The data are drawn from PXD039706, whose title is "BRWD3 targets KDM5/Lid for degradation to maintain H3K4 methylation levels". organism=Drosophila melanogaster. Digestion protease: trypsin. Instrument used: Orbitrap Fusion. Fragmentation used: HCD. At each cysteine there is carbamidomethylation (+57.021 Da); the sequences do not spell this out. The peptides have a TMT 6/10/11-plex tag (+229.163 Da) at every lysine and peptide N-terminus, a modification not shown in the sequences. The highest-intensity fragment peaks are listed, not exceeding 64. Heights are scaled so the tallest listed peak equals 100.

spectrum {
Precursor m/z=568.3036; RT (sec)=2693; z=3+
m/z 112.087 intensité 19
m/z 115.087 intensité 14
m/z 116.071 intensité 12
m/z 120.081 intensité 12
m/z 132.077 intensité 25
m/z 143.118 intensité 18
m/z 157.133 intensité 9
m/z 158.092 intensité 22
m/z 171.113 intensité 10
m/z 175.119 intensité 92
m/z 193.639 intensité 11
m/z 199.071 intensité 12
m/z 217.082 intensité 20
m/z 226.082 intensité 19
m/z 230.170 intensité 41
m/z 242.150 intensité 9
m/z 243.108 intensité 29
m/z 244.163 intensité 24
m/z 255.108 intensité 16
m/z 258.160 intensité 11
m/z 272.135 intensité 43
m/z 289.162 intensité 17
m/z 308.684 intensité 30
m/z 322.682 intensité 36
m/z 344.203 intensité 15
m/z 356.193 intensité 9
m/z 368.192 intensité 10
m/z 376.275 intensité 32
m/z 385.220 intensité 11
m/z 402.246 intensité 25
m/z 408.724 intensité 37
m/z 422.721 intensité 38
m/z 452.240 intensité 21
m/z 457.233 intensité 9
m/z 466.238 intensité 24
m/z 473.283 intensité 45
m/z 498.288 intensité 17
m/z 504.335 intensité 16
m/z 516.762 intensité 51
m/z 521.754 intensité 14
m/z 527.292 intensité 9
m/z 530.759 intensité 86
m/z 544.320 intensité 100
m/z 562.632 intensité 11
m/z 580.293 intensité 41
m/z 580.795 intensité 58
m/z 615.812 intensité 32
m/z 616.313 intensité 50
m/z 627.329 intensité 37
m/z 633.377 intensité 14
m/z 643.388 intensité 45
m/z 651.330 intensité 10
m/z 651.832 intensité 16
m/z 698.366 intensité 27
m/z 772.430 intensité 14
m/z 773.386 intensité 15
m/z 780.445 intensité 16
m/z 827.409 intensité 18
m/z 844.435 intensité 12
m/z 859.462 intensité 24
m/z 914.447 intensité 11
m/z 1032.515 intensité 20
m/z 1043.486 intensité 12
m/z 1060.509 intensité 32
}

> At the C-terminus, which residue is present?
That is arginine (R).

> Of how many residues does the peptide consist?
Number of residues: 13.

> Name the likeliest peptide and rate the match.
REEAESEVAALNR [0.99]

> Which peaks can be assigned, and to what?
544.320 y(5)
175.119 y(1)
530.759 b(7) 2+
580.795 b(8) 2+ M+1
643.388 y(6)
473.283 y(4)
272.135 y(2)-NH3
230.170 whole tag
580.293 b(8) 2+
422.721 b(5) 2+
627.329 b(3)-NH3
322.682 b(3) 2+
615.812 b(9) 2+
1060.509 b(7)
698.366 b(4)-NH3
402.246 y(3)
859.462 y(8)
466.238 b(6) 2+
158.092 y(1)-NH3
1032.515 a(7)
217.082 ES internal
112.087 imm R-NH3
827.409 b(5)-NH3
143.118 VA-CO internal
289.162 y(2)
498.288 b(2)-NH3
772.430 y(7)
521.754 b(7)-H2O 2+
199.071 ES-H2O internal
844.435 b(5)
1043.486 b(7)-NH3
385.220 y(3)-NH3
193.639 b(1) 2+
914.447 b(6)-NH3
258.160 b(2) 2+
171.113 VA internal
651.330 b(10) 2+
527.292 y(5)-NH3
242.150 VAA internal
457.233 b(6)-H2O 2+

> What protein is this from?
Tropomyosin-1, isoforms 9A/A/B (Tm1, P06754), residues 132 to 144; number of other genes with the same peptide: 1.

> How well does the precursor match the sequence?
A theoretical m/z of 568.3022 puts the error at +2.4 ppm.

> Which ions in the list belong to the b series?
b1, b2, b3, b5, b6, b7, b8, b9 and b10.

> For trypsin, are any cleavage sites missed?
1, located after R1.